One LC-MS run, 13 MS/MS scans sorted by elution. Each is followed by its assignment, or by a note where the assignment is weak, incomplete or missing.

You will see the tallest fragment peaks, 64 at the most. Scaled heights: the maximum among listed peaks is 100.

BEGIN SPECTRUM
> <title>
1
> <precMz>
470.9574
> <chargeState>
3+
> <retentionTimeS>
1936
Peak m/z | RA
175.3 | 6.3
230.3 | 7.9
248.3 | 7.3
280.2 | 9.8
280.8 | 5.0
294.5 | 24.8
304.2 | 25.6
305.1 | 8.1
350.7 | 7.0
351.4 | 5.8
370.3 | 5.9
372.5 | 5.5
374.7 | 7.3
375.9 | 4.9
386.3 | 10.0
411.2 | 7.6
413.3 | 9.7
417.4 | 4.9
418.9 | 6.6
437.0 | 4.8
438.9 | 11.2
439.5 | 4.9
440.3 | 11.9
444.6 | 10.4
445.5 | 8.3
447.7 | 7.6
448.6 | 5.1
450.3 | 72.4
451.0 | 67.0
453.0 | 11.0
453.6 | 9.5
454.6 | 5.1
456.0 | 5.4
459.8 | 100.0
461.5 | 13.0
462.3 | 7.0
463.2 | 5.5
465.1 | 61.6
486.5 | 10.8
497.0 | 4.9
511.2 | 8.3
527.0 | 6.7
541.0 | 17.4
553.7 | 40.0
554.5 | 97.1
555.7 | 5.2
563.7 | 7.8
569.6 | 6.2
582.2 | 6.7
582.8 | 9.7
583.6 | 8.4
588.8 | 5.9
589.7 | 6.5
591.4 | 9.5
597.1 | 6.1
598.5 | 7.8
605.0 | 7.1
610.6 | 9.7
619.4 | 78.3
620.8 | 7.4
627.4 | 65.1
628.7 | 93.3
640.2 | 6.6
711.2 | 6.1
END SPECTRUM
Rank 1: (+229.16)-K(+229.16)LAEAHQR (confidence 95%)
Marked peaks:
* 465.1 = precursor-H2O^3
* 294.5 = b1^2
* 440.3 = y3
* 486.5 = b5^2
* 386.3 = b3^2
* 511.2 = y4
* 640.2 = y5
* 175.3 = y1
* 711.2 = y6

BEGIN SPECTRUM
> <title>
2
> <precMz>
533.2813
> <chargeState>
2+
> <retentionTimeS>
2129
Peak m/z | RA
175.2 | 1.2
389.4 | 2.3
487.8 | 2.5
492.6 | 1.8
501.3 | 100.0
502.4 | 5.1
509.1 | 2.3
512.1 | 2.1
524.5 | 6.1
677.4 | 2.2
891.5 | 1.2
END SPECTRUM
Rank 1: (+229.16)-NM(+15.99)GETLR (confidence 85%); else something unlisted (confidence 15%)
Marked peaks:
* 501.3 = y4-NH3
* 524.5 = precursor-H2O^2
* 502.4 = y4-NH3 13C
* 389.4 = y3
* 677.4 = b4
* 891.5 = b6
* 175.2 = y1

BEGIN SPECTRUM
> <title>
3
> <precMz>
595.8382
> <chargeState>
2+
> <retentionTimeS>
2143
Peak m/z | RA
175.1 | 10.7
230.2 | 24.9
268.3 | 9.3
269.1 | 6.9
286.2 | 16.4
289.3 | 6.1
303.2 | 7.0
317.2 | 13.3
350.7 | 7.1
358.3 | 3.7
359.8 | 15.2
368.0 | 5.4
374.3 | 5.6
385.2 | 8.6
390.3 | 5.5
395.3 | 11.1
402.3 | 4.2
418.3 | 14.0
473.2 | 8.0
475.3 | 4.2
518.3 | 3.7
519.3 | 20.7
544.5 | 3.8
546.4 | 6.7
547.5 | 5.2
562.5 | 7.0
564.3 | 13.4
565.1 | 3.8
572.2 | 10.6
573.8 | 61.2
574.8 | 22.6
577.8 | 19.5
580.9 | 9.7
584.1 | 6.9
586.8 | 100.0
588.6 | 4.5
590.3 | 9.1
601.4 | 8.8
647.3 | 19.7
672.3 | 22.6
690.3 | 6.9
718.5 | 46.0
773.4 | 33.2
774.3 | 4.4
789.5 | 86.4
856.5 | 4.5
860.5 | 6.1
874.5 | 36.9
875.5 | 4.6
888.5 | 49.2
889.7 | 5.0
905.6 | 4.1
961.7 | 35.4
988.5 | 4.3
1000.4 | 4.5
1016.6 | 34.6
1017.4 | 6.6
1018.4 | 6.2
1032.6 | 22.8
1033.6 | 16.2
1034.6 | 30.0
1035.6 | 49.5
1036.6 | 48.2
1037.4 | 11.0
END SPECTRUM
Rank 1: (+229.16)-STTAGAAVQR (confidence 99%)
Marked peaks:
* 586.8 = precursor-H2O^2
* 789.5 = b7
* 888.5 = b8
* 718.5 = b6
* 874.5 = y9
* 1016.6 = b9
* 773.4 = y8
* 672.3 = y7
* 519.3 = b3
* 647.3 = b5
* 286.2 = y2-NH3
* 418.3 = b2
* 317.2 = b1
* 175.1 = y1
* 572.2 = b4-H2O
* 590.3 = b4
* 601.4 = y6
* 385.2 = y3-NH3
* 473.2 = y4
* 303.2 = y2
* 562.5 = a4
* 690.3 = a6
* 289.3 = a1
* 860.5 = a8
* 390.3 = a2
* 875.5 = y9 13C
* 856.5 = y9-H2O
* 774.3 = y8 13C
* 402.3 = y3
* 544.5 = y5

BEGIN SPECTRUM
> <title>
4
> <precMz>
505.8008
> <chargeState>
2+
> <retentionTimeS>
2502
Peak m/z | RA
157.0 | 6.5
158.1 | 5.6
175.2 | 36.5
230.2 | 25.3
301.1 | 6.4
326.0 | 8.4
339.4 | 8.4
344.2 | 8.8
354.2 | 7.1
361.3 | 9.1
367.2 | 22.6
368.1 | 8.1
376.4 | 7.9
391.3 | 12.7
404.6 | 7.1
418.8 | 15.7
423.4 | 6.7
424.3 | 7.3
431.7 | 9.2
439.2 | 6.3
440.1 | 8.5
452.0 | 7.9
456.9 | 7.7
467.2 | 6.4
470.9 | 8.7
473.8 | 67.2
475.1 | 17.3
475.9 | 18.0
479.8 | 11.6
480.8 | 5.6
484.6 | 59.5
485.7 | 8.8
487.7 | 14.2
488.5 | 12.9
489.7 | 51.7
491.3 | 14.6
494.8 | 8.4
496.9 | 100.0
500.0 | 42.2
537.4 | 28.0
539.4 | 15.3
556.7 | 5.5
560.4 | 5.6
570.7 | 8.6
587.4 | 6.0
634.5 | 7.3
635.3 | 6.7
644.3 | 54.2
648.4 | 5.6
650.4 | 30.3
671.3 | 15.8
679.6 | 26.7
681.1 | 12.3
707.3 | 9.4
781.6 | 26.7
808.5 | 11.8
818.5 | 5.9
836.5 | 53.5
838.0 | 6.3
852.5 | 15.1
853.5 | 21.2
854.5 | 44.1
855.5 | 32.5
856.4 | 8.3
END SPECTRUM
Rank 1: (+229.16)-HGLLGER (confidence 98%)
Marked peaks:
* 496.9 = precursor-H2O^2
* 644.3 = y6
* 836.5 = b6
* 175.2 = y1
* 650.4 = b4
* 537.4 = b3
* 367.2 = b1
* 707.3 = b5
* 361.3 = y3
* 344.2 = y3-NH3
* 339.4 = a1
* 368.1 = b1 13C
* 424.3 = b2
* 157.0 = y1-H2O
* 587.4 = y5
* 818.5 = b6-H2O

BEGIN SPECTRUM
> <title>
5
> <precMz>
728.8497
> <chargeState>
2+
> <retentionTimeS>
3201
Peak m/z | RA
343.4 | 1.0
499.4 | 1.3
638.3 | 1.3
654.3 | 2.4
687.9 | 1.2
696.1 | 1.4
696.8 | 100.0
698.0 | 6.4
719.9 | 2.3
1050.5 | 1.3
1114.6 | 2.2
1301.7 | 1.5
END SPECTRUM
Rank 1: (+229.16)-LGVC(+57.02)QSC(+57.02)M(+15.99)TR (confidence 60%); else something unlisted (confidence 40%)
Marked peaks:
* 719.9 = precursor-H2O^2
* 1114.6 = y9
* 499.4 = b3
* 343.4 = b1

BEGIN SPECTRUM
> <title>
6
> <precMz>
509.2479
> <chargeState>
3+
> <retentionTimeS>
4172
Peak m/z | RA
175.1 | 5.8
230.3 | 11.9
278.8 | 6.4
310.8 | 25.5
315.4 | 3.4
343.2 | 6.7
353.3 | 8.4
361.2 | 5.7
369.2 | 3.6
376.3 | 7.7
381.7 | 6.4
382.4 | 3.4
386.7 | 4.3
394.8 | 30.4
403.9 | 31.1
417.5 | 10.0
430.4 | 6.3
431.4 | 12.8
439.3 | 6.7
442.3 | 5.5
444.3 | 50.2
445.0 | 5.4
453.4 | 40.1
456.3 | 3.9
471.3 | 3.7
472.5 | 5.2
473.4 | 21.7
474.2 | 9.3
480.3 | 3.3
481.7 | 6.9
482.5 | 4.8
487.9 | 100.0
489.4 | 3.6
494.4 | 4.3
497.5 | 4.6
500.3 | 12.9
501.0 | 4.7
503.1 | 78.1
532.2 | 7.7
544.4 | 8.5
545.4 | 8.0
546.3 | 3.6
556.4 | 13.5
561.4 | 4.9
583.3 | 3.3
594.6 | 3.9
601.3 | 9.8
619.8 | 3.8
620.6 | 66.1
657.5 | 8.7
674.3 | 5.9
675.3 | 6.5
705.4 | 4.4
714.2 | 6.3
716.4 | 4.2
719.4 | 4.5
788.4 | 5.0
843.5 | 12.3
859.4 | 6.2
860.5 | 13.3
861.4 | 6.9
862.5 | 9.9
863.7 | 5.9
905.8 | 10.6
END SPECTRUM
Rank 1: (+229.16)-LVNC(+57.02)MM(+15.99)YHGR (confidence 55%); else (+229.16)-LVNC(+57.02)M(+15.99)MYHGR (confidence 35%)
These differ only in where the modification sits.
Marked peaks, taking the likeliest candidate:
* 503.1 = precursor-H2O^3
* 556.4 = b3
* 532.2 = y4
* 343.2 = b1
* 175.1 = y1
* 442.3 = b2
* 716.4 = b4
* 369.2 = y3

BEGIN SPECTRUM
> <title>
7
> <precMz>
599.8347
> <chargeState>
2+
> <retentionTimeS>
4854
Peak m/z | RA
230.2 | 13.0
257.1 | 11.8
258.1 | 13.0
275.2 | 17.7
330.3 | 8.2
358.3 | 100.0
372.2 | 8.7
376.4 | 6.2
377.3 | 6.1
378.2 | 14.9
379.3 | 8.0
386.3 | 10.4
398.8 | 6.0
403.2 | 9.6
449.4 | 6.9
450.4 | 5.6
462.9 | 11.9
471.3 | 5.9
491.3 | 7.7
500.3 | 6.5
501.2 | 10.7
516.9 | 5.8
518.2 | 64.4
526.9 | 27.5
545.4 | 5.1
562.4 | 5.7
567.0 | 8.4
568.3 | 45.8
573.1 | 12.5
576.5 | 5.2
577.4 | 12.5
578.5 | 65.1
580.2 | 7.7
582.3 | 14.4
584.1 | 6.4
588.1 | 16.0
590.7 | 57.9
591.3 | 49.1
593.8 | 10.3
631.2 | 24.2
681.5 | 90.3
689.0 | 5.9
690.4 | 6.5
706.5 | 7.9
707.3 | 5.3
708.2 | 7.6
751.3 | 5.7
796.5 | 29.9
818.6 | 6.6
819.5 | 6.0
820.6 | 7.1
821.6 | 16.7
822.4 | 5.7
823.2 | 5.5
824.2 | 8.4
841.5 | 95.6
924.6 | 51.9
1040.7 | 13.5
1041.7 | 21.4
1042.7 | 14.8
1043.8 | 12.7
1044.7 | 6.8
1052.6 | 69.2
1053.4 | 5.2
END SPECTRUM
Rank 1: (+229.16)-QPLLDQQQ (confidence 99%)
Marked peaks:
* 358.3 = b1
* 841.5 = y7
* 681.5 = b4
* 1052.6 = b7
* 518.2 = y4
* 590.7 = precursor-H2O^2
* 924.6 = b6
* 568.3 = b3
* 796.5 = b5
* 275.2 = y2
* 258.1 = y2-NH3
* 257.1 = y2-H2O
* 501.2 = y4-NH3
* 386.3 = y3-NH3
* 403.2 = y3
* 330.3 = a1
* 500.3 = y4-H2O

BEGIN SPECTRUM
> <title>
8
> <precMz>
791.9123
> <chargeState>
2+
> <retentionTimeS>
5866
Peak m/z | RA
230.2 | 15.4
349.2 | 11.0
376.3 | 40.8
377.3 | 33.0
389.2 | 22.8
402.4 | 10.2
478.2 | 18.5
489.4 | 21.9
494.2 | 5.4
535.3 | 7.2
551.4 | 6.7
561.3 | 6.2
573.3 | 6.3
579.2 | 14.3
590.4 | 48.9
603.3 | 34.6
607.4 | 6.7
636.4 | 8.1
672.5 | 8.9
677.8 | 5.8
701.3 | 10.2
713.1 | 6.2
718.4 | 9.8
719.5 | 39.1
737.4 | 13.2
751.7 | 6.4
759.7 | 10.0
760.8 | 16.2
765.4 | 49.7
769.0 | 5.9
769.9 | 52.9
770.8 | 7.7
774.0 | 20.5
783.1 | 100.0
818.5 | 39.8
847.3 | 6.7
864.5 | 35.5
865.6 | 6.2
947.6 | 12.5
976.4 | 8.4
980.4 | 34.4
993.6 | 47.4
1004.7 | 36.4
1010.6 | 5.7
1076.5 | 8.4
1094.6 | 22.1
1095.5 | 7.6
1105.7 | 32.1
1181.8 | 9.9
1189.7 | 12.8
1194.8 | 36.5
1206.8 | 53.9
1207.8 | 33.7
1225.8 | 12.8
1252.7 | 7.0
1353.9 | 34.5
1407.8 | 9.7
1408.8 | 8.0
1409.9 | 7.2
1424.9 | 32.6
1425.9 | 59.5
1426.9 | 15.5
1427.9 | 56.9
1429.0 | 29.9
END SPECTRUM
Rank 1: (+229.16)-TYLEEDVDLTR (confidence 99%)
Marked peaks:
* 783.1 = precursor-H2O^2
* 603.3 = y5
* 980.4 = b6
* 389.2 = y3
* 579.2 = a3
* 701.3 = y6-NH3
* 718.4 = y6 or b4-H2O
* 976.4 = y8
* 1252.7 = y10
* 607.4 = b3
* 494.2 = b2

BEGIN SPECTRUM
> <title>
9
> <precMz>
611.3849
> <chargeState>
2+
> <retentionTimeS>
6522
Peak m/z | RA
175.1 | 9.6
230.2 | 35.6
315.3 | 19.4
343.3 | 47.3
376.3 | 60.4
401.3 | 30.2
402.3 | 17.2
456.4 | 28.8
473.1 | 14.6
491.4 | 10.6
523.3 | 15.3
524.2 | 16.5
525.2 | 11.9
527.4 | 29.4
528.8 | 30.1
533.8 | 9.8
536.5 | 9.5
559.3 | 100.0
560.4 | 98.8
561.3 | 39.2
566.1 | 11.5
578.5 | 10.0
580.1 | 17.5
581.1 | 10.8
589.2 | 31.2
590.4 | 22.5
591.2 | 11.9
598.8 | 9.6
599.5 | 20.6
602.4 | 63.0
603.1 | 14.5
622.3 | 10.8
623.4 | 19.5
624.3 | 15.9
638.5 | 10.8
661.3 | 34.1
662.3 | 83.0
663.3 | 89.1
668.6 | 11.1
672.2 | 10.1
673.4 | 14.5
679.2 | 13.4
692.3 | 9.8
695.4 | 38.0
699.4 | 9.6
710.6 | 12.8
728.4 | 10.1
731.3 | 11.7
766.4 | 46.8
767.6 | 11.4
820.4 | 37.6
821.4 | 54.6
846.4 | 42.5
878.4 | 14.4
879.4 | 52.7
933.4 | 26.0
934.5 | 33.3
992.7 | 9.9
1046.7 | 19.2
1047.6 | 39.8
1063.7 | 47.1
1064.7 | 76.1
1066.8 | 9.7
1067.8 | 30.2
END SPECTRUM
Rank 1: (+229.16)-LLAGFDK(+229.16) (confidence 99%)
Marked peaks:
* 602.4 = precursor-H2O^2
* 376.3 = y1
* 879.4 = y6
* 343.3 = b1
* 766.4 = y5
* 846.4 = b6
* 695.4 = y4
* 527.4 = b3
* 456.4 = b2
* 315.3 = a1
* 731.3 = b5
* 491.4 = y2

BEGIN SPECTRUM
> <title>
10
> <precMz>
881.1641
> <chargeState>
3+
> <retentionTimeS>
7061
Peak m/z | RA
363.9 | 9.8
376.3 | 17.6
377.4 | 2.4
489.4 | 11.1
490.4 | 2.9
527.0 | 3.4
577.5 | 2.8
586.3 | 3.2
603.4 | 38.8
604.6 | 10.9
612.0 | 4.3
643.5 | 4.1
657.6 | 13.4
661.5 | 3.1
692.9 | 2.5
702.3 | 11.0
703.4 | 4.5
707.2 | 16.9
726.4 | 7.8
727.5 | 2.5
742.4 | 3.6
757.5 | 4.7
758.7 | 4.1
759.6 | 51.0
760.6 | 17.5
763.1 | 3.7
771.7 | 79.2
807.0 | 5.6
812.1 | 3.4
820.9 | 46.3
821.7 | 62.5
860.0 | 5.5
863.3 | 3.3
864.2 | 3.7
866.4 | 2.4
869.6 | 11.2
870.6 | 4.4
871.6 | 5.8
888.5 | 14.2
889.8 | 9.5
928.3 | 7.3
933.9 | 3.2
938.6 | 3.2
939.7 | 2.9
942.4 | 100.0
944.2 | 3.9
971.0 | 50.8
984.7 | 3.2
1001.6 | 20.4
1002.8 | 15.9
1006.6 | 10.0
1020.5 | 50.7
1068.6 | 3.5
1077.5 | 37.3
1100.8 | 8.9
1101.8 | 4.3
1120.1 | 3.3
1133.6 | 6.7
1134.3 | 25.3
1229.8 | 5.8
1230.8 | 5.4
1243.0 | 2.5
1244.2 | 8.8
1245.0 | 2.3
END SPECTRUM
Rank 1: (+229.16)-RQPDLVNTC(+57.02)VEVLEGVNIK(+229.16) (confidence 99%)
Marked peaks:
* 942.4 = b14^2
* 771.7 = b11^2
* 759.6 = y5
* 971.0 = b15^2
* 1020.5 = b16^2
* 820.9 = b12^2
* 603.4 = y3
* 1077.5 = b17^2
* 1001.6 = y7
* 376.3 = y1
* 760.6 = y5 13C
* 707.2 = b10^2
* 1002.8 = y7 13C
* 888.5 = y6
* 657.6 = b9^2
* 489.4 = y2
* 604.6 = y3 13C
* 363.9 = b4^2
* 1100.8 = y8
* 726.4 = b4
* 1133.6 = b18^2
* 871.6 = y6-NH3
* 1229.8 = y9
* 1230.8 = y9 13C
* 1101.8 = y8 13C
* 742.4 = y5-NH3
* 938.6 = b6
* 984.7 = y7-NH3
* 490.4 = y2 13C
* 727.5 = b4 13C
* 377.4 = y1 13C

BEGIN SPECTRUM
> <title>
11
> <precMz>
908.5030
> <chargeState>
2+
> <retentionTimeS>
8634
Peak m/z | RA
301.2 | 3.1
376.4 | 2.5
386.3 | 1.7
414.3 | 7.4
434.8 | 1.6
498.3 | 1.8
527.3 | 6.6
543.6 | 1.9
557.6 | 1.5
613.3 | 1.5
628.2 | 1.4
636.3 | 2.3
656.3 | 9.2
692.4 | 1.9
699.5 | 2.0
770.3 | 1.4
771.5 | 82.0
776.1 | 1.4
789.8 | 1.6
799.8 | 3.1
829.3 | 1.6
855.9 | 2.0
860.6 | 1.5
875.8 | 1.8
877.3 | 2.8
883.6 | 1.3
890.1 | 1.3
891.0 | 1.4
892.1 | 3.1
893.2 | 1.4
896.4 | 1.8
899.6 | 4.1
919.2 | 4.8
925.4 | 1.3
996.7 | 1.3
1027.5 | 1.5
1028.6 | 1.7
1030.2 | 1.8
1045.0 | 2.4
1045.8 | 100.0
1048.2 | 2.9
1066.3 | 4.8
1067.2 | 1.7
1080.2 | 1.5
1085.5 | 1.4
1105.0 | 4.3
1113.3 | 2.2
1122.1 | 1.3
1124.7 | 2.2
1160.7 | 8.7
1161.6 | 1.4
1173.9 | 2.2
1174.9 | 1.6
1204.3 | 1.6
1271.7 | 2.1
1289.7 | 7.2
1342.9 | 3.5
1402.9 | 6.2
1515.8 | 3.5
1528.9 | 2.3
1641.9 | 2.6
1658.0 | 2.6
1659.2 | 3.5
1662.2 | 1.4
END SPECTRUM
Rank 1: (+229.16)-ALLEDPAGQFAWLR (confidence 99%)
Marked peaks:
* 1045.8 = y9
* 771.5 = b5
* 656.3 = b4
* 1160.7 = y10
* 414.3 = b2
* 1289.7 = y11
* 1402.9 = y12
* 899.6 = precursor-H2O^2
* 1342.9 = b11
* 1515.8 = y13
* 301.2 = b1
* 1641.9 = b13
* 1528.9 = b12
* 1124.7 = b9
* 1161.6 = y10 13C

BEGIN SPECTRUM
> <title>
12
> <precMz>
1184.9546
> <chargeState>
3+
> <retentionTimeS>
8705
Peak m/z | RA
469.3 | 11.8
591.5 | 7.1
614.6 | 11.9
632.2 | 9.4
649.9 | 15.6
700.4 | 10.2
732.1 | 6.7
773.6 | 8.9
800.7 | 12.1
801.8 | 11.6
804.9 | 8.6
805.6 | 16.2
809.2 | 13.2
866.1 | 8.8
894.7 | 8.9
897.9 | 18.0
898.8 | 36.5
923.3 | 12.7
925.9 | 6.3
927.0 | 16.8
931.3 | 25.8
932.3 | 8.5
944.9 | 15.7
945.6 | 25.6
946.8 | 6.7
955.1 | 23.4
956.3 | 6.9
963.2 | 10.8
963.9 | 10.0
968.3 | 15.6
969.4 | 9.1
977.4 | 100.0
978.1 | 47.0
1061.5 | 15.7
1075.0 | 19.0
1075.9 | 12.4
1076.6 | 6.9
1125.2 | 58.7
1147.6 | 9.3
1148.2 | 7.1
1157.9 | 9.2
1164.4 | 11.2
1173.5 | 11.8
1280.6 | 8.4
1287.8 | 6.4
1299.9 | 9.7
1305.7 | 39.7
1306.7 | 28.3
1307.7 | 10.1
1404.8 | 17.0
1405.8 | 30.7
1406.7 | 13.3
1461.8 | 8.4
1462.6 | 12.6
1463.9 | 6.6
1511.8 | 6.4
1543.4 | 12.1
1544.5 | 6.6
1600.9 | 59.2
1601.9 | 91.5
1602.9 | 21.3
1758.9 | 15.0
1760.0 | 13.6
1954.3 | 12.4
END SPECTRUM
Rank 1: (+229.16)-LK(+229.16)PFPSVAYM(+15.99)ADGTPVVGTSEGELYFFR (confidence 99%)
Marked peaks:
* 977.4 = b14^2
* 1600.9 = y14
* 1305.7 = y11
* 1306.7 = y11 13C
* 1404.8 = y12
* 968.3 = b14-H2O^2
* 1758.9 = y16
* 1760.0 = y16 13C
* 614.6 = b7^2
* 469.3 = y3
* 1147.6 = y9
* 1461.8 = b24^2
* 1287.8 = y11-H2O

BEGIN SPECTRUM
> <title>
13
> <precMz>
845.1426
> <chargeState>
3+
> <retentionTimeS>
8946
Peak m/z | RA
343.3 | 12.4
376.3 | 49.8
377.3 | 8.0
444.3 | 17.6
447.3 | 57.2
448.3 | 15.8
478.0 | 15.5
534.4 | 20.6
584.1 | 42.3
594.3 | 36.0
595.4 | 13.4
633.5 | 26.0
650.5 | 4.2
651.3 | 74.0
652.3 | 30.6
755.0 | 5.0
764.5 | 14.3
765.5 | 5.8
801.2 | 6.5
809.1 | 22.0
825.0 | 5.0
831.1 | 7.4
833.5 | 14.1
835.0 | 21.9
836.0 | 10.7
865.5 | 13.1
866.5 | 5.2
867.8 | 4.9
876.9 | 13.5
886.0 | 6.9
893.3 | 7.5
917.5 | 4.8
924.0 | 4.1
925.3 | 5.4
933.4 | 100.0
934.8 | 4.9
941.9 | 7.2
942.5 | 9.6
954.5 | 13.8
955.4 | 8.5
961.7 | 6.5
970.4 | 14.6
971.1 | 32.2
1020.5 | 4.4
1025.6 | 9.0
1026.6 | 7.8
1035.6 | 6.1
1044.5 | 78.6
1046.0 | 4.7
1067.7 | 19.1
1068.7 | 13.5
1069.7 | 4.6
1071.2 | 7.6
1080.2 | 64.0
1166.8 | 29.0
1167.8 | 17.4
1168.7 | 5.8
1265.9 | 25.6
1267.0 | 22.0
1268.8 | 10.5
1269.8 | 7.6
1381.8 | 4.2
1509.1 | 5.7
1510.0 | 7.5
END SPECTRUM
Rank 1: (+229.16)-LTPGADGLLVVDQC(+57.02)TLGFAK(+229.16) (confidence 99%)
Marked peaks:
* 933.4 = y15^2
* 1044.5 = b18^2
* 651.3 = y4
* 447.3 = y2
* 376.3 = y1
* 584.1 = b10^2
* 594.3 = y3
* 652.3 = y4 13C
* 1166.8 = b10
* 633.5 = b11^2
* 1265.9 = b11
* 1267.0 = b11 13C
* 835.0 = b14^2
* 534.4 = b9^2
* 1067.7 = b9
* 444.3 = b2
* 1167.8 = b10 13C
* 448.3 = y2 13C
* 478.0 = b8^2
* 970.4 = b17^2
* 764.5 = y5
* 954.5 = b8
* 1068.7 = b9 13C
* 595.4 = y3 13C
* 865.5 = y6
* 343.3 = b1
* 1268.8 = y9
* 1025.6 = y7
* 955.4 = b8 13C
* 377.3 = y1 13C
* 1269.8 = y9 13C
* 886.0 = b15^2
* 961.7 = b17-H2O^2
* 765.5 = y5 13C
* 755.0 = b13^2
* 924.0 = y15-H2O^2

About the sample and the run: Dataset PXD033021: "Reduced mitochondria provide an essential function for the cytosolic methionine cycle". Source organism: Paratrimastix pyriformis. Differential centrifugation fractions (9 pellets plus cytosol); SP3 trypsin digestion; TMT10plex labelling; pooled and high-pH reversed-phase fractionated into 8 fractions; nanoLC on 50 cm EASY-Spray column, Orbitrap Fusion SPS-MS3. Recorded for this sample: material: cells; tmt channels: differential centrifugation subcellular fractions (LOPIT). The digest was prepared with trypsin. Fragmentation was carried out by CID, with Orbitrap Fusion as the instrument. MS2 resolution: low (0.5 m/z tolerance).